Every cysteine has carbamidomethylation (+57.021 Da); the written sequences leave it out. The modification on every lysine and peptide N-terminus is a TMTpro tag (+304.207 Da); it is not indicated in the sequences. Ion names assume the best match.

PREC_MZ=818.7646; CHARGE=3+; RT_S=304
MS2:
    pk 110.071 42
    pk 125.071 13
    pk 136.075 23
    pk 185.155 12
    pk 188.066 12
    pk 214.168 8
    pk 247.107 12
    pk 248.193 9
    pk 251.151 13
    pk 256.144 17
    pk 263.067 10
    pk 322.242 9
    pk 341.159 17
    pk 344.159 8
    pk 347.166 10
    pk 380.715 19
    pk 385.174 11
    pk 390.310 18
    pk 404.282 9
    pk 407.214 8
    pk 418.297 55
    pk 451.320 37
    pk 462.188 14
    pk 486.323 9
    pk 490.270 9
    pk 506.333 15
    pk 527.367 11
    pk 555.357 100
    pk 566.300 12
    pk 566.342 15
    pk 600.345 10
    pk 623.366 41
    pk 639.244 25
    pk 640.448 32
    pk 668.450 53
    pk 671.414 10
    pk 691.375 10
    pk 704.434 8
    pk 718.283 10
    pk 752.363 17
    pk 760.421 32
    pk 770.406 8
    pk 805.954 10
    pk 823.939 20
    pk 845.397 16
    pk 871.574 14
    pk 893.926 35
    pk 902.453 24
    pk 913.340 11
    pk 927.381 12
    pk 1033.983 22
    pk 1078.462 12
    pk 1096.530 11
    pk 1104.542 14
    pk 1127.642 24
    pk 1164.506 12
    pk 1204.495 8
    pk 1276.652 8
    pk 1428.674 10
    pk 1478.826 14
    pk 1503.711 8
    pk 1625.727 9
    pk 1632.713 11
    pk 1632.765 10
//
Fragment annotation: 451.320 y1; 566.342 y2; 623.366 y3; 760.421 y4; 380.715 y4^2+; 1503.711 y11; 752.363 y11^2+; 845.397 y12^2+; 893.926 y13^2+; 418.297 b1; 555.357 b2; 668.450 b3; 1428.674 y10-H2O; 390.310 a1; 527.367 a2; 640.448 a3; 251.151 internal-HI; 341.159 internal-PWG; 110.071 H immonium
Suggested sequence: LHIPWGDNSNQQHGDK 0.99
Mods: only the fixed ones
Monoisotopic mass: 2453.2697 Da
Precursor error: +0.9 ppm
Bonds covered: 9 of 15
Protein match: Guanine nucleotide-binding protein subunit alpha-13 (GNA13, Q14344)
Location: 106-121

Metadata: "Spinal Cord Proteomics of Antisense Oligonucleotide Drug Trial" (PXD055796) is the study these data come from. Sample: Homo sapiens. Digestion of the proteins employed trypsin. Instrument and fragmentation method: Orbitrap Astral, HCD.